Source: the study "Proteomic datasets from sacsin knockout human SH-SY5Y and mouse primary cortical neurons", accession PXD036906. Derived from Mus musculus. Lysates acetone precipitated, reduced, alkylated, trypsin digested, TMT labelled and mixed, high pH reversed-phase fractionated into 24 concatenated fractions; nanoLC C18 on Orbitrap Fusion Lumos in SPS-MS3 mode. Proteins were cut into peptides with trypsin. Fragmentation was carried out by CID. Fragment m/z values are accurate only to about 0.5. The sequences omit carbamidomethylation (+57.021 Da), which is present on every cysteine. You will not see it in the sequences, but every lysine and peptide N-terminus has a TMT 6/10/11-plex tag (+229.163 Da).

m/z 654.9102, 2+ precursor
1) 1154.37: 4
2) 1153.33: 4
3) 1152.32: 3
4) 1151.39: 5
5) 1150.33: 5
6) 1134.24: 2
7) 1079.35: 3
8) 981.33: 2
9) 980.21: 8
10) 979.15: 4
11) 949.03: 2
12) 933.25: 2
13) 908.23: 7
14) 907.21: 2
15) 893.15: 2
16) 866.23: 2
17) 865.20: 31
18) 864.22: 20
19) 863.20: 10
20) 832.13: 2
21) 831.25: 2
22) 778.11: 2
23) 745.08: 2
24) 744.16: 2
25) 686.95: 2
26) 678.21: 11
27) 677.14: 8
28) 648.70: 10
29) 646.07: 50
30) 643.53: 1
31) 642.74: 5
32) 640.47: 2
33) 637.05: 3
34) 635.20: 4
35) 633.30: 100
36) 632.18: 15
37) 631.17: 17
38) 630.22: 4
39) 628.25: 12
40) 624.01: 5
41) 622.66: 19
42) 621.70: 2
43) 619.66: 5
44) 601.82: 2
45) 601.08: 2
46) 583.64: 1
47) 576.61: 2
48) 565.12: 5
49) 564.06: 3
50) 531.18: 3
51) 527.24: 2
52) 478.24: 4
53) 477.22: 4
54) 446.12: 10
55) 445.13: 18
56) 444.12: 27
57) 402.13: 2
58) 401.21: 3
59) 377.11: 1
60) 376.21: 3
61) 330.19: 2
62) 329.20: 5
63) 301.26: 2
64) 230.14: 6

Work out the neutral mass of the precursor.
The value is 1307.806 Da, the product of (m/z − 1.00728) and 2.

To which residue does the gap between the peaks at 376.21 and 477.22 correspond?
The gap comes to 101.01. The residue that fits is threonine (T), residue mass 101.05.

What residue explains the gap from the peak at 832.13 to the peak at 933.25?
Observed 101.12, residue mass 101.05, matched to threonine (T).

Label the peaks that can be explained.
376.21 y1+ | 477.22 y2+ | 677.14 y4+ | 865.20 y6+ | 444.12 b2+ | 531.18 b3+ | 832.13 b6+ | 933.25 b7+ | 646.07 precursor-H2O++ | 866.23 y6+ isotope

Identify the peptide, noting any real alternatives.
LTSTTVTK
Match confidence: 95%

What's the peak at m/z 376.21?
The ion y1+ accounts for m/z 376.21: the last residue (K), charge 1+.

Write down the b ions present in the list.
b2, b3, b6 and b7.